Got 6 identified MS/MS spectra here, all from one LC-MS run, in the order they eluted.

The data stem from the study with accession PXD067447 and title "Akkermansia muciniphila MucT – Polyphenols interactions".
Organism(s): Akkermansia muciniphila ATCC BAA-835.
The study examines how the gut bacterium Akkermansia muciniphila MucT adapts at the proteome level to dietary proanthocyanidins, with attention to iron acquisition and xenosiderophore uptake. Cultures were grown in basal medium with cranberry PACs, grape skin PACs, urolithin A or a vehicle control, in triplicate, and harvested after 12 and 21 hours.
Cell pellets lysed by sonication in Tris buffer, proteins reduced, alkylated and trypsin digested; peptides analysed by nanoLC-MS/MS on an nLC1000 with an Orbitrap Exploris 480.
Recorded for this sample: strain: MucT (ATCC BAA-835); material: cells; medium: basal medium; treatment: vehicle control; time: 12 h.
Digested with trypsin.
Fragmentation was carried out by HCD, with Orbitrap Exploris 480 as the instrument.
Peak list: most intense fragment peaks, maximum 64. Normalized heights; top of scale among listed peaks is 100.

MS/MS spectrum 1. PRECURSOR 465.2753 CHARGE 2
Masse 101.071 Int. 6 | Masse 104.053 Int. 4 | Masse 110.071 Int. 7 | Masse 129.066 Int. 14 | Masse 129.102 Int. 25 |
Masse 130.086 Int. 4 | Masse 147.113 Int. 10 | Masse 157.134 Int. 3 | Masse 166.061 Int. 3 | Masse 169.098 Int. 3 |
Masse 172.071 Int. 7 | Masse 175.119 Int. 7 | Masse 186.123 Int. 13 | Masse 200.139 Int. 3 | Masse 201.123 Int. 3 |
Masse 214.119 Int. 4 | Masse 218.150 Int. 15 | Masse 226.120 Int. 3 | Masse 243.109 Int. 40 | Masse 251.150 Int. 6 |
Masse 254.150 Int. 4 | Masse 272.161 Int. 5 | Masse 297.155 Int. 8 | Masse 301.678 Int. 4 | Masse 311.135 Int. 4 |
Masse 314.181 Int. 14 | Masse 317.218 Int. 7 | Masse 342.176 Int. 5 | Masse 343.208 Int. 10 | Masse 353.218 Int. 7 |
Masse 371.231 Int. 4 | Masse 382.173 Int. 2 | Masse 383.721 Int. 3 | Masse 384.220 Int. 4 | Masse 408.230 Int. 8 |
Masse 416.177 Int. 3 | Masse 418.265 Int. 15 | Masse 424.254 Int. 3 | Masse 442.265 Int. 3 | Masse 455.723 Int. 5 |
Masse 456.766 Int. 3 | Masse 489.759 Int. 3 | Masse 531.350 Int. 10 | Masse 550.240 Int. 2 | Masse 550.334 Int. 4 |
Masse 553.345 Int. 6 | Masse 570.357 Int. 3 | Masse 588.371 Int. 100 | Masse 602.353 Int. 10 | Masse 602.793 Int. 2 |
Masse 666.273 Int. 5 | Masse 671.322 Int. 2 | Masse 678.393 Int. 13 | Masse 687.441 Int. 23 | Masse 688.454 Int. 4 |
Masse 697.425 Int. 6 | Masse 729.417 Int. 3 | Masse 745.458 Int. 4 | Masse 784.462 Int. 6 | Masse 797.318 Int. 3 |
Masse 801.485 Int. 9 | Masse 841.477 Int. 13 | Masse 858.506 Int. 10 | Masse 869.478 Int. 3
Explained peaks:
a2: 101.071
b2: 129.066
y1-H2O: 129.102
y1-NH3: 130.086
y1: 147.113
int GN: 172.071
int NV-CO: 186.123
y2-H2O: 200.139
y2-NH3: 201.123
int NV: 214.119
y2: 218.150
b3: 243.109
int GLT-H2O: 254.150
int GLT: 272.161
a4: 314.181
y3: 317.218
b4: 342.176
int VGLT: 371.231
b5-NH3: 382.173
y4: 418.265
y5: 531.350
y6-H2O: 570.357
y6: 588.371
y7: 687.441
y8-NH3: 784.462
y8: 801.485
y9-NH3: 841.477
y9: 858.506
Proposed peptide: AGNVGLTVAK
Posterior probability: 0.99
Molecular formula: C40H72N12O13
Theoretical neutral mass: 928.5342 Da
Precursor error: +2.0 ppm
From protein: OmpA/MotB domain protein (Amuc_0682, B2UPY4)

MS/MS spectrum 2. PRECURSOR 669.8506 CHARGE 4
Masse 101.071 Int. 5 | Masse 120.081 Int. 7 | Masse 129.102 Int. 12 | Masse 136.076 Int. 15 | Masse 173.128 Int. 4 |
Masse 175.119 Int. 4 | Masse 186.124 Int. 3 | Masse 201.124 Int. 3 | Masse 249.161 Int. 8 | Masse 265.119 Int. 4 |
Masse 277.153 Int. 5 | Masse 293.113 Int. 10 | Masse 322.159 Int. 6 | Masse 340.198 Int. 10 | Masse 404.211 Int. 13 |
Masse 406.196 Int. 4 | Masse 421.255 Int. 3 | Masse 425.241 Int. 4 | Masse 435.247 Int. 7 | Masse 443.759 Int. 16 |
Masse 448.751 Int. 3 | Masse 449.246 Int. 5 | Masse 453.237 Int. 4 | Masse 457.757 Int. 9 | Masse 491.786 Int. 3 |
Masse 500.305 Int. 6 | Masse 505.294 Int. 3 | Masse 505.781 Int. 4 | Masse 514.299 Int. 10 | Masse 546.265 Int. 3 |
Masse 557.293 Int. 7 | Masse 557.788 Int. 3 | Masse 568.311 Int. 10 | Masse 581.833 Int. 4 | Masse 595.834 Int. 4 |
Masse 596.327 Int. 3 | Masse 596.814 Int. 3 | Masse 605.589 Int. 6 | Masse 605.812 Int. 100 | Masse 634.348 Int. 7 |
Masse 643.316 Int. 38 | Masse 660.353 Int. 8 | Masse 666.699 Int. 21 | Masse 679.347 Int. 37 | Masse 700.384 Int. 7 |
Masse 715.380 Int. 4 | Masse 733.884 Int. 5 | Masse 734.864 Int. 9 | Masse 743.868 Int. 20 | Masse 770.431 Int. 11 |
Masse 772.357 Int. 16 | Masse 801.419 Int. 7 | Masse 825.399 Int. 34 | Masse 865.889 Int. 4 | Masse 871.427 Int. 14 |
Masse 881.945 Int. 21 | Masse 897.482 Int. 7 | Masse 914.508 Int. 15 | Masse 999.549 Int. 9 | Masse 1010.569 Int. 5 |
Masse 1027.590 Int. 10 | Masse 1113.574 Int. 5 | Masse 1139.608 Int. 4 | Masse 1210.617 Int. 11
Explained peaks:
imm Q: 101.071
imm F: 120.081
b2++: 129.102
imm Y: 136.076
y1: 175.119
int GK: 186.124
int LY-CO: 249.161
y5-NH3++: 265.119
int LY: 277.153
int YE: 293.113
y6++: 322.159
int PGGK: 340.198
y12+++: 404.211
int LYE: 406.196
b9-H2O++: 448.751
b9-NH3++: 449.246
y13+++: 453.237
b9++: 457.757
b10-H2O++: 505.294
b10-NH3++: 505.781
b10++: 514.299
y5: 546.265
int PGGKVE: 568.311
b11++: 595.834
y12++: 605.812
y6: 643.316
b12++: 660.353
y13++: 679.347
b13++: 733.884
y14-H2O++: 734.864
y14++: 743.868
y7: 772.357
b8: 801.419
y15++: 825.399
y8: 871.427
y16++: 881.945
b9-NH3: 897.482
b9: 914.508
b10-NH3: 1010.569
b10: 1027.590
y11: 1113.574
y12: 1210.617
Proposed peptide: KKTGQSNGLLYEFPGGKVEPGENAR
Posterior probability: 0.99
Molecular formula: C117H186N34O38
Theoretical neutral mass: 2675.3667 Da
Precursor error: +2.5 ppm
From protein: 8-oxo-dGTP diphosphatase (Amuc_0100, B2ULQ1)

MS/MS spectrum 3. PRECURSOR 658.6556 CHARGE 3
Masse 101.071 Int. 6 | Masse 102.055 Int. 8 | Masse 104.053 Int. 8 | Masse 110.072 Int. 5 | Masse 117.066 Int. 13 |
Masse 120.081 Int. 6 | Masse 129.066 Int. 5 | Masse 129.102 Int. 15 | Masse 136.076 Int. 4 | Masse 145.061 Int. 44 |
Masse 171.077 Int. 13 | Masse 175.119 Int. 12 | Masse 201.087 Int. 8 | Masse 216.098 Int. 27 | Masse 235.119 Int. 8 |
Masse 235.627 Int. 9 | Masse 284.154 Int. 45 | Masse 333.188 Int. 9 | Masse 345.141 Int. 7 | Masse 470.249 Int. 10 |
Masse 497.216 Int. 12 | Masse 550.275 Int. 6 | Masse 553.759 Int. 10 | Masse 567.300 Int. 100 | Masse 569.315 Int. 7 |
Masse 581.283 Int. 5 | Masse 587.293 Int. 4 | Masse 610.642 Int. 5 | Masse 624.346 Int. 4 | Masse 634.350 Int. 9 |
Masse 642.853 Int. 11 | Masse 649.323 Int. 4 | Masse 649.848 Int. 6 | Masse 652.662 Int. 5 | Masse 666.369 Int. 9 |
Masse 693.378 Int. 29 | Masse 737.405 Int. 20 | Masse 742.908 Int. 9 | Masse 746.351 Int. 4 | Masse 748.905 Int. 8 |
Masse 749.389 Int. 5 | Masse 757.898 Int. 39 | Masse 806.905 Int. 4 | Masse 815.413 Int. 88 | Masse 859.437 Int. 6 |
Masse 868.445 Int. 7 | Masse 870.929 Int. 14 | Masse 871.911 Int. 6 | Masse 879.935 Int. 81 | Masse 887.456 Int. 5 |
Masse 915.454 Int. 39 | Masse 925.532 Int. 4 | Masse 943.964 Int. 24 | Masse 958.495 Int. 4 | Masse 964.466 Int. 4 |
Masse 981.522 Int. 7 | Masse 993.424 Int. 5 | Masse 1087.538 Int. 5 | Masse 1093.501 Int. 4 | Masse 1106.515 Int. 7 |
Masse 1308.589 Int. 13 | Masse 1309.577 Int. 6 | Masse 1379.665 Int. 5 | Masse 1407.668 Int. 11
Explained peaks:
int GA-CO: 101.071
imm E: 102.055
imm M: 104.053
imm H: 110.072
a2: 117.066
imm F: 120.081
int GA: 129.066
b2: 145.061
y1: 175.119
int AE: 201.087
b3: 216.098
int PH: 235.119
y4++: 235.627
y5++: 284.154
y3: 333.188
b4: 345.141
y4: 470.249
b9++: 497.216
y5-NH3: 550.275
b10++: 553.759
y5: 567.300
y10++: 569.315
y11++: 642.853
y6: 666.369
y12++: 693.378
y7: 737.405
y13-NH3++: 749.389
y13++: 757.898
y14-NH3++: 806.905
y14++: 815.413
y8: 868.445
y15-H2O++: 870.929
y15++: 879.935
y16++: 915.454
y17++: 943.964
y9: 981.522
b9: 993.424
b10: 1106.515
b12: 1308.589
a13: 1379.665
b13: 1407.668
Proposed peptide: SGAEDETFRLMAVPHASR
Posterior probability: 0.99
Molecular formula: C83H132N26O28S
Theoretical neutral mass: 1972.9425 Da
Precursor error: +1.2 ppm
From protein: Glycosyl transferase family 2 (Amuc_0757, B2UQ58)

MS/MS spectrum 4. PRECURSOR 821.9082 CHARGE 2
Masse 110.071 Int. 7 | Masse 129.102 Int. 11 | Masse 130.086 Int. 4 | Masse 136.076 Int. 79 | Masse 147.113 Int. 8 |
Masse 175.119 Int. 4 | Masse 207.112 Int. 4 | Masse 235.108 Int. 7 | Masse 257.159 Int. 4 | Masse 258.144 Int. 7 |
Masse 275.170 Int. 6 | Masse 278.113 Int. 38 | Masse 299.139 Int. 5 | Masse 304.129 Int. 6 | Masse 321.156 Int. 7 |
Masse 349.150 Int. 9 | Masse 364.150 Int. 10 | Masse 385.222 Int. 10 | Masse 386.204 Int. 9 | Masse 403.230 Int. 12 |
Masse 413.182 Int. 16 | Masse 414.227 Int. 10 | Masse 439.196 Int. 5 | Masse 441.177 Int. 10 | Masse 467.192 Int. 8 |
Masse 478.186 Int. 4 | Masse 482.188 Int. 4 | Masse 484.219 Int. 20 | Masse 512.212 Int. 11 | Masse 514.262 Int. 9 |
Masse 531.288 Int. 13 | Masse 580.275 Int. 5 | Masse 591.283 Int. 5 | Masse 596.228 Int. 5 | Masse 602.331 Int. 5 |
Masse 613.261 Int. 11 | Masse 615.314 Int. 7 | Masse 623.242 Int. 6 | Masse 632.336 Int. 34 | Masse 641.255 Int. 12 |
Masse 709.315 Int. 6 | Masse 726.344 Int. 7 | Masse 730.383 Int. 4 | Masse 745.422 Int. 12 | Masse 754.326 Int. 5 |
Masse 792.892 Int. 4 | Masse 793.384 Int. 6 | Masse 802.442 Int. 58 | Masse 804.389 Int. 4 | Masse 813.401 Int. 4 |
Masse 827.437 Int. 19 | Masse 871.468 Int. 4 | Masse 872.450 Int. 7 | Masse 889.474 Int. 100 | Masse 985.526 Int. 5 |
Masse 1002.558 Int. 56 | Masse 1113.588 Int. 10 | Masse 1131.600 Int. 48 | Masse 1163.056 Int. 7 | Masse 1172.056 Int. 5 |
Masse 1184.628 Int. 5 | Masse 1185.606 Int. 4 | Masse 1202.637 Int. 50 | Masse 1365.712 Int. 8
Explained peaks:
y1-H2O: 129.102
y1-NH3: 130.086
imm Y: 136.076
y1: 147.113
int YA-CO: 207.112
int YA: 235.108
y2-H2O: 257.159
y2-NH3: 258.144
y2: 275.170
b3: 278.113
int YAE: 364.150
y3-H2O: 385.222
y3-NH3: 386.204
y3: 403.230
a4: 413.182
b4: 441.177
a5: 484.219
b5: 512.212
y4-NH3: 514.262
y4: 531.288
a6: 613.261
y5-NH3: 615.314
b6-H2O: 623.242
y5: 632.336
b6: 641.255
y6: 745.422
y7: 802.442
precursor-NH3++: 813.401
y8-H2O: 871.468
y8-NH3: 872.450
y8: 889.474
y9-NH3: 985.526
y9: 1002.558
y10-H2O: 1113.588
y10: 1131.600
y11-H2O: 1184.628
y11-NH3: 1185.606
y11: 1202.637
y12: 1365.712
Proposed peptide: GGYYAELSGLTQQQK
Posterior probability: 0.99
Molecular formula: C72H111N19O25
Theoretical neutral mass: 1641.7999 Da
Precursor error: +1.2 ppm
From protein: ATP:guanido phosphotransferase (Amuc_0058, B2ULB5)

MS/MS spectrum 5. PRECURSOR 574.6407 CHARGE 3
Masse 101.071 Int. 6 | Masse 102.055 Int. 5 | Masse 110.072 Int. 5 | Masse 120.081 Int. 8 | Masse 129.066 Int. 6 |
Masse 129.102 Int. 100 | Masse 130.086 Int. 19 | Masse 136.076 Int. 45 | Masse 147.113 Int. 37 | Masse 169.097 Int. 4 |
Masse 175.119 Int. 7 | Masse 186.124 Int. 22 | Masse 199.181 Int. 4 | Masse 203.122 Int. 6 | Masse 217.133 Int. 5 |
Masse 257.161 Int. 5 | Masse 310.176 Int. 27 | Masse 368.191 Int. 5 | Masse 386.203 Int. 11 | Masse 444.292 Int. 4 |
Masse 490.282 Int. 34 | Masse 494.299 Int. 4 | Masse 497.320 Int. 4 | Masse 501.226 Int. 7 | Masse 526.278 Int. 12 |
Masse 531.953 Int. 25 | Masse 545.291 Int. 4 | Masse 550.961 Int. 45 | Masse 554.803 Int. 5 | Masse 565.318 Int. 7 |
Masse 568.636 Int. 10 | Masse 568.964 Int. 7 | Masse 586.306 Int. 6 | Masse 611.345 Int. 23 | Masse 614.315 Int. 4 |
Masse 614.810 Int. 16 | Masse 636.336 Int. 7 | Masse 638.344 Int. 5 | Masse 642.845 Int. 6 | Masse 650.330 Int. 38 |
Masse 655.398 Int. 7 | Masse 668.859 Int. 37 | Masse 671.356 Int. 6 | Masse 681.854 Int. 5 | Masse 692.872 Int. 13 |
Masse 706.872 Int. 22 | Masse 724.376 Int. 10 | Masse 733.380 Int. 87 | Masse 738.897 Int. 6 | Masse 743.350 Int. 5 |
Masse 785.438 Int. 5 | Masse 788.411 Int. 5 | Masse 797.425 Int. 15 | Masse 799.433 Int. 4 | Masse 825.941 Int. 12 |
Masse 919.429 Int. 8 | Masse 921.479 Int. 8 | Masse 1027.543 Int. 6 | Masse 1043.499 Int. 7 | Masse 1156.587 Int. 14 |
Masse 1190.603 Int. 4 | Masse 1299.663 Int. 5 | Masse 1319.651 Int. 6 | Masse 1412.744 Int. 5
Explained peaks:
a2: 101.071
imm E: 102.055
b3-H2O++: 120.081
b2: 129.066
y1-H2O: 129.102
y1-NH3: 130.086
imm Y: 136.076
y1: 147.113
int GK: 186.124
b3: 257.161
y2: 310.176
b4-H2O: 368.191
b4: 386.203
y8++: 490.282
y4: 494.299
b5: 501.226
y13+++: 531.953
y14+++: 550.961
y9++: 554.803
precursor-H2O+++: 568.636
precursor-NH3+++: 568.964
y10++: 611.345
b6: 614.315
b11++: 614.810
b12++: 650.330
y11++: 668.859
b13++: 706.872
y12-H2O++: 724.376
y12++: 733.380
b7: 743.350
b14++: 788.411
y13++: 797.425
y14++: 825.941
b12: 1299.663
b13: 1412.744
Proposed peptide: AGKEDLESRLEALYK
Posterior probability: 0.99
Molecular formula: C75H124N20O26
Theoretical neutral mass: 1720.8996 Da
Precursor error: +0.4 ppm
From protein: Chaperone protein DnaK (dnaK, B2UKV6)

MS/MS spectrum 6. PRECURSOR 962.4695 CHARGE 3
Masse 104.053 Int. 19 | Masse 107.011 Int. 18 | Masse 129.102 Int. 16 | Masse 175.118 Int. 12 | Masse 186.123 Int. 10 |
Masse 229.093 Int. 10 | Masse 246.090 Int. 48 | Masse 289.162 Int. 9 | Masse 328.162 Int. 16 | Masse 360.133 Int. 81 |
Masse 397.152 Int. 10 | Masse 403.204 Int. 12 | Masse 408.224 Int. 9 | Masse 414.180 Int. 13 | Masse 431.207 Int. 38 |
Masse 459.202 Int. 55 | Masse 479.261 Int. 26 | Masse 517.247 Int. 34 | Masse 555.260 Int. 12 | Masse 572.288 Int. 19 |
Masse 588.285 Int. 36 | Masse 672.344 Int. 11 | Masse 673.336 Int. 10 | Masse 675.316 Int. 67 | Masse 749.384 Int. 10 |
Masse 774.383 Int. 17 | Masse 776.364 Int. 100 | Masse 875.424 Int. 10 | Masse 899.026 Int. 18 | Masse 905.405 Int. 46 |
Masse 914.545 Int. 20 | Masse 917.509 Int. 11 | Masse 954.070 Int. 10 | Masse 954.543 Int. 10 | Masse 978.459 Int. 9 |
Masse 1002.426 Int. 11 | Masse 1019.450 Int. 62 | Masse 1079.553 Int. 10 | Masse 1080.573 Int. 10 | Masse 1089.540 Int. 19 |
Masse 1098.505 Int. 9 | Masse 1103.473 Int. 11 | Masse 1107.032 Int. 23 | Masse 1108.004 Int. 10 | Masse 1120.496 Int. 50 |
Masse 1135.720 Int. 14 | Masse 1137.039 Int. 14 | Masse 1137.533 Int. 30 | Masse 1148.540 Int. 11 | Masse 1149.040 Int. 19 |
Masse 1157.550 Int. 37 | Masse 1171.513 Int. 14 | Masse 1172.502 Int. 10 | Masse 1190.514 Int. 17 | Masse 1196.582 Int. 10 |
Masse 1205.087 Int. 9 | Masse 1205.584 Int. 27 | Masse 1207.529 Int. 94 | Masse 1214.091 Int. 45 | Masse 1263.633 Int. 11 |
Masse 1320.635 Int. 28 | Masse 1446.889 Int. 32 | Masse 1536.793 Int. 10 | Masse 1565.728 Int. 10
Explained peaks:
imm M: 104.053
y1: 175.118
int NN: 229.093
b2: 246.090
y2: 289.162
int NNV: 328.162
b3: 360.133
y3: 403.204
a4: 431.207
b4: 459.202
y4: 517.247
b5-NH3: 555.260
b5: 572.288
y5: 588.285
b6: 673.336
y6: 675.316
b15-H2O++: 774.383
y7: 776.364
y8: 905.405
y18++: 978.459
y9-NH3: 1002.426
y9: 1019.450
y21-NH3++: 1098.505
y10-NH3: 1103.473
y21++: 1107.032
y10: 1120.496
y22-H2O++: 1148.540
y22-NH3++: 1149.040
y22++: 1157.550
y11-NH3: 1190.514
y23-H2O++: 1205.087
y23-NH3++: 1205.584
y11: 1207.529
y23++: 1214.091
y24++: 1263.633
y15: 1565.728
Proposed peptide: MNNVLTGSLKDFSGTLSTNETSANNNR
Posterior probability: 0.90
Molecular formula: C117H193N37O46S
Theoretical neutral mass: 2884.3621 Da
Precursor error: +8.5 ppm
From protein: Outer membrane autotransporter barrel domain protein (Amuc_1283, B2URM3)